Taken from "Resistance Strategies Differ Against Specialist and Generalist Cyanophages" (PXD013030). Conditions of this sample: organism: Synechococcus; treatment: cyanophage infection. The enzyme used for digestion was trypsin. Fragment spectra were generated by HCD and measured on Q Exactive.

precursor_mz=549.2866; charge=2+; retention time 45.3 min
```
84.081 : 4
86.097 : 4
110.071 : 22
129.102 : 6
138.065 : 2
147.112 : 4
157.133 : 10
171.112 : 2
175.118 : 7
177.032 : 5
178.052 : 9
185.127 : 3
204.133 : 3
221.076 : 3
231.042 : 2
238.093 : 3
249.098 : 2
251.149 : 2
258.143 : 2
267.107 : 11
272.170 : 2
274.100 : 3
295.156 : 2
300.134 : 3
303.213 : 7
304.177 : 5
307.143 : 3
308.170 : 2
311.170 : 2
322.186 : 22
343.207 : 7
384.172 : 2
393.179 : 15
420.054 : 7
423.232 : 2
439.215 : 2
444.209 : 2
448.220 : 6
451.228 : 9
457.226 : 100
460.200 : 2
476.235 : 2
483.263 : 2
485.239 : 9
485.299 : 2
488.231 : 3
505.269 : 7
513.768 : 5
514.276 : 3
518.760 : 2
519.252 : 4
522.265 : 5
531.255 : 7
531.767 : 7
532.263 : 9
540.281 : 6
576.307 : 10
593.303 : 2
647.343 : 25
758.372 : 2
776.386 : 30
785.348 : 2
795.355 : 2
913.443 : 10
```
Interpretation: AIHEAASDRK, 0.99
Modifications: none
Precursor neutral mass: 1096.559 Da
Order taken from the database: S7-D8
What each peak is: y1 = 147.112, y2 = 303.213, y4 = 505.269, y5 = 576.307, y6 = 647.343, y7 = 776.386, y8 = 913.443, y8 2+ = 457.226, y9 2+ = 513.768, b2 = 185.127, b3 = 322.186, b4 = 451.228, b5 = 522.265, b6 = 593.303, b8 = 795.355, b9 2+ = 476.235, y1-H2O = 129.102, y7-H2O = 758.372, y8-H2O 2+ = 448.220, b3-H2O = 304.177, a2 = 157.133, a4 = 423.232, parent-H2O 2+ = 540.281, int HE-H2O = 249.098, int IH = 251.149, int HE = 267.107, int ASD = 274.100, K-NH3 immonium = 84.081, L/I immonium = 86.097, H immonium = 110.071